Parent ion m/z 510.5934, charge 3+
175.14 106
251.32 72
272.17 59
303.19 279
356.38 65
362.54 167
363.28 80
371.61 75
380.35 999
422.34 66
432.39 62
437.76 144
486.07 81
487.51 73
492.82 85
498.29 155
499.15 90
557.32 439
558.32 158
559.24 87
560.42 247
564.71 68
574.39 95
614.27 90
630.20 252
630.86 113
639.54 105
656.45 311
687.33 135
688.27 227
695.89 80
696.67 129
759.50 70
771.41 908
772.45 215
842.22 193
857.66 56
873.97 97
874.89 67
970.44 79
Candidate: REEAAVDAQQQ[+0.9840]KR
Chance of being right: 90%
Next best: REEAAVDAQQ[+0.9840]QKR (10%)
The peaks do not settle the modification site.
Modifications: deamidation on Q11 | Cleavages seen: 9 of 12 | Protein's organism: Homo sapiens | Order taken from the database: E2-A5
Peaks accounted for under the best match:
175.14 106 y1
251.32 72 ?
272.17 59 ?
303.19 279 y2
356.38 65 ?
362.54 167 ?
363.28 80 ?
371.61 75 ?
380.35 999 y6++
422.34 66 ?
432.39 62 y3
437.76 144 y7++
486.07 81 b9++ or b4
487.51 73 y8++
492.82 85 ?
498.29 155 ?
499.15 90 ?
557.32 439 b5
558.32 158 ?
559.24 87 ?
560.42 247 y4
564.71 68 ?
574.39 95 ?
614.27 90 ?
630.20 252 ?
630.86 113 ?
639.54 105 ?
656.45 311 b6
687.33 135 y12++
688.27 227 y5
695.89 80 ?
696.67 129 ?
759.50 70 y6
771.41 908 b7
772.45 215 b7 iso1
842.22 193 b8
857.66 56 ?
873.97 97 ?
874.89 67 ?
970.44 79 b9

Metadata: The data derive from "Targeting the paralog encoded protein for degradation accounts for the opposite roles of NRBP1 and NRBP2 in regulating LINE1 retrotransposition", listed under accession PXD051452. Species sampled: Homo sapiens. enzyme=trypsin. Fragment m/z values are accurate only to about 0.5.